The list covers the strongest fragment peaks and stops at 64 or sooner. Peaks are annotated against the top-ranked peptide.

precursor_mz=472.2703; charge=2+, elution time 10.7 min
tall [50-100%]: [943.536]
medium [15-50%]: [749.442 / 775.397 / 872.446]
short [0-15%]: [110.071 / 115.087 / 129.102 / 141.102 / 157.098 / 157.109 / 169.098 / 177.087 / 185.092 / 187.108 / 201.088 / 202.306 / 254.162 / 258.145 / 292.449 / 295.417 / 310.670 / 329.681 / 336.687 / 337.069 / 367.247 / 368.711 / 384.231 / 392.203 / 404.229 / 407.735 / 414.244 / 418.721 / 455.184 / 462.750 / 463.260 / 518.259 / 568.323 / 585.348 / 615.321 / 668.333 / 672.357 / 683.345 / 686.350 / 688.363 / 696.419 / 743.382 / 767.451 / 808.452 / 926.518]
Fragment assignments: 177.09 -> y2 +SA, 254.16 -> b2 +RP, 367.25 -> b3 +L, 568.32 -> b5 +SN, 696.42 -> b6 +K, 767.45 -> b7 +A, 384.23 -> b7++, 336.69 -> y7-H2O++, 749.44 -> b7-H2O, 943.54 -> precursor
Shortlist:
1. RPLSNKASA | 0.98
Formula: C39H70N14O13 | Precursor error: +1.4 ppm | Intensity explained: 41% | Backbone bonds with an ion: 5 of 8 | Source protein: Alpha-N-acetylgalactosaminidase (NAGA, P17050) | Protein positions: 329-337 | Protein's organism: Homo sapiens | Stretches of unproven order: R1-P2, S4-N5, S8-A9
Likely also present: APSSSKQPAA (2+), giving 169.10 -> b2, 258.15 -> y3, 686.35 -> b7, 688.36 -> y7, 775.40 -> y8, 872.45 -> y9

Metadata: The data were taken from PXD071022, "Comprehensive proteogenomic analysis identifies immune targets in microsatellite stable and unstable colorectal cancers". Organism(s): Homo sapiens. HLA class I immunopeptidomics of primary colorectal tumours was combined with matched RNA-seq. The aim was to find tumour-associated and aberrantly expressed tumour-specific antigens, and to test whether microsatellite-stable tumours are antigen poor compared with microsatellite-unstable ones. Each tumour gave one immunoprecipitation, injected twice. The sample: material: primary tumor tissue (colon); clinical group: colorectal adenocarcinoma; extract: HLA class I peptides (W6/32 immunoprecipitation). Peptides analyzed as is, no protease digest. The measurements were made on Orbitrap Ascend.